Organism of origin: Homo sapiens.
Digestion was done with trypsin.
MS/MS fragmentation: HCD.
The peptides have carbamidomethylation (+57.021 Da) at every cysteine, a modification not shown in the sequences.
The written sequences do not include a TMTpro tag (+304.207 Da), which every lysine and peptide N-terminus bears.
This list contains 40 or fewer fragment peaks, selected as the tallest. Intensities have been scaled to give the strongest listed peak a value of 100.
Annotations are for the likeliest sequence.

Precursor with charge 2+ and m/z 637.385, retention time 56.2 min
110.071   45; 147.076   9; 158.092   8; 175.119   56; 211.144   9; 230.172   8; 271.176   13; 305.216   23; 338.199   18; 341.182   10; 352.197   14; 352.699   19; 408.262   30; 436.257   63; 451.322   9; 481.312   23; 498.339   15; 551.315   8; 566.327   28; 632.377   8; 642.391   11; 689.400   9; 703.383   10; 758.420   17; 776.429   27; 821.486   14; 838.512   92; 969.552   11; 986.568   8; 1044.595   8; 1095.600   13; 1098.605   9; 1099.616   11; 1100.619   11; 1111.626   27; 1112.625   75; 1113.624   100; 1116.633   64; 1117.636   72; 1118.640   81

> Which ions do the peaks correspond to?
158.092	y1-NH3
175.119	y1
271.176	y2-NH3
305.216	whole tag
341.182	internal PVGS
408.262	a1
436.257	b1
481.312	y4-NH3
498.339	y4
551.315	internal PVGSPL
632.377	b3
642.391	y6
689.400	b4
758.420	b5-H2O
776.429	b5
821.486	y8-NH3
838.512	y8
986.568	b7

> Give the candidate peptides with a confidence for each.
MPVGSPLLR
Confidence: 0.99

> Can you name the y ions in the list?
y1, y4, y6 and y8.

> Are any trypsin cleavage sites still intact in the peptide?
None present.

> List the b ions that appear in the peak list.
b1, b3, b4, b5 and b7.

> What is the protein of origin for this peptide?
Large ribosomal subunit protein mL66 (MRPS18A, Q9NVS2), residues 174 to 182.